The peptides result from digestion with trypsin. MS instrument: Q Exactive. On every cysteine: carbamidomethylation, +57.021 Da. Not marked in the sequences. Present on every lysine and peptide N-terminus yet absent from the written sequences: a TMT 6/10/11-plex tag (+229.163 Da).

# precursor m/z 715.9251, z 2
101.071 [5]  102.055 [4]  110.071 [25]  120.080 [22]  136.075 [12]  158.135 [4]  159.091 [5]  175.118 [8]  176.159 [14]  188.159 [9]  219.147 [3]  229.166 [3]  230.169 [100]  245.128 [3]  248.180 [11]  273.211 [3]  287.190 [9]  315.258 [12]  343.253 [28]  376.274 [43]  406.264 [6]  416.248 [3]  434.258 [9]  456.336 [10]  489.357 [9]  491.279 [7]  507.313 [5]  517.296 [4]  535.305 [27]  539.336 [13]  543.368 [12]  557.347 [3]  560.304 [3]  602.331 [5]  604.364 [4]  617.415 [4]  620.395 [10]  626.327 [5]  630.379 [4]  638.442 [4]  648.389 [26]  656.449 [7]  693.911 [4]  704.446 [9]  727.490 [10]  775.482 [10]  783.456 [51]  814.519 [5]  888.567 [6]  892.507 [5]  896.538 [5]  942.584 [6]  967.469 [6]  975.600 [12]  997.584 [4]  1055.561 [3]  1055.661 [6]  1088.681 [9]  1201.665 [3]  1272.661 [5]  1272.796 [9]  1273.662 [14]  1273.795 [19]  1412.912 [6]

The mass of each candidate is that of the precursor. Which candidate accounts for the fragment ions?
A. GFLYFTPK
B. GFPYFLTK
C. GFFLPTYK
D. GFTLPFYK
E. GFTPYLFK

Answer: D
The matched b and y ions number 5 for A, 5 for B, 7 for C, 11 for D and 7 for E.

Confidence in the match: firm, 99%
Fragment assignments: {"imm(F)": 120.080, "imm(Y)": 136.075, "intact tag": 230.169, "b(1)": 287.190, "y(1)": 376.274, "a(2)": 406.264, "b(2)-H2O": 416.248, "b(2)": 434.258, "a(3)": 507.313, "b(3)-H2O": 517.296, "b(3)": 535.305, "y(2)": 539.336, "a(4)": 620.395, "b(4)-H2O": 630.379, "b(4)": 648.389, "y(4)": 783.456, "b(6)": 892.507, "y(5)": 896.538, "y(6)": 997.584, "b(7)": 1055.561}